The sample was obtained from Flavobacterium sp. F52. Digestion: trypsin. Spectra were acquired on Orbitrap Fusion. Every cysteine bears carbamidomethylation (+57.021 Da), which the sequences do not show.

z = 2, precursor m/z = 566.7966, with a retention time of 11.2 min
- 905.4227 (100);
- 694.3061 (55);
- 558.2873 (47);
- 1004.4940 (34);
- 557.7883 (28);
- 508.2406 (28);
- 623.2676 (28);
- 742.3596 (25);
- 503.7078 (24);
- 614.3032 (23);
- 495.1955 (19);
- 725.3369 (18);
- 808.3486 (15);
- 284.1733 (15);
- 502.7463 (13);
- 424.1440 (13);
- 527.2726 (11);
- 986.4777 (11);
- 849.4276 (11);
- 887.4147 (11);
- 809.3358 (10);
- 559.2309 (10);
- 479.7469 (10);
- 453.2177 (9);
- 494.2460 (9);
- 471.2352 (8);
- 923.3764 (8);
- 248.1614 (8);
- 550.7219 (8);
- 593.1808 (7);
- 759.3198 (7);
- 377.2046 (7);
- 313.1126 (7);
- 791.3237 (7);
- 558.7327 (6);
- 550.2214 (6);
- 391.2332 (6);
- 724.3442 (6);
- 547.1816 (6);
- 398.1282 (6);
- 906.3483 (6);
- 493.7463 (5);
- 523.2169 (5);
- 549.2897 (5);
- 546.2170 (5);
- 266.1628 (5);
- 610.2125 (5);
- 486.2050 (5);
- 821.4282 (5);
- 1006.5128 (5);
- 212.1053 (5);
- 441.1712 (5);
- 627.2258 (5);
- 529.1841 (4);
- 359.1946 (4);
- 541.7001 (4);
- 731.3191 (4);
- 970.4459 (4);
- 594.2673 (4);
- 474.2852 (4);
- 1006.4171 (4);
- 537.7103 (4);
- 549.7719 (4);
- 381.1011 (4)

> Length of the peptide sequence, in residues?
Residue count: 9.

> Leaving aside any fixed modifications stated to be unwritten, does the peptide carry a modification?
Negative.

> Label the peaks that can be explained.
mz,ion
266.1628,y2-H2O
284.1733,y2
391.2332,b3
453.2177,y7^2+
493.7463,b8^2+
494.2460,y8-NH3^2+
502.7463,y8^2+
527.2726,y4
557.7883,parent-H2O^2+
558.2873,parent-NH3^2+
614.3032,y5
724.3442,y6-H2O
725.3369,y6-NH3
742.3596,y6
821.4282,a7
849.4276,b7
887.4147,y7-H2O
905.4227,y7
986.4777,b8
1004.4940,y8

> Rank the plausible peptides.
KVYQSGWHK
How sure: 0.99

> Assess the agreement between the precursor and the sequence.
Taking 566.7985 as the calculated m/z, the error equals -3.4 ppm.

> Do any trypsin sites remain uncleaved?
Yes; the enzyme missed 1, after K1.